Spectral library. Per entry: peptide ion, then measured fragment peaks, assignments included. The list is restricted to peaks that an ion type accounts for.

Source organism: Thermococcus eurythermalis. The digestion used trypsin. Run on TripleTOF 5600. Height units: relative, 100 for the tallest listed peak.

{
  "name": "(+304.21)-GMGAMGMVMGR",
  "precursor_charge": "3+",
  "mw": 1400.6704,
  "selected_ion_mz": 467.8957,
  "MZ": [158.0923, 175.1177, 362.2305, 363.1764, 462.2520, 550.2990, 650.3128],
  "i": [29, 100, 50, 38, 35, 54, 51],
  "assignment": ["y1-NH3+", "y1+", "b1+", "y3+", "y4+", "b3+", "y6+"]
}
Conf.: 99%

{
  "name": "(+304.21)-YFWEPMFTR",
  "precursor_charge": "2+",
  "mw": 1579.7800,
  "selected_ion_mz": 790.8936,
  "MZ": [159.0907, 175.1172, 468.2732, 651.3257, 780.3550, 930.4536, 966.4360, 1113.5123],
  "i": [20, 29, 59, 100, 18, 39, 34, 49],
  "assignment": ["Imm-W", "y1+", "b1+", "y5+", "y6+", "b4+", "y7+", "y8+"]
}
Conf.: 99%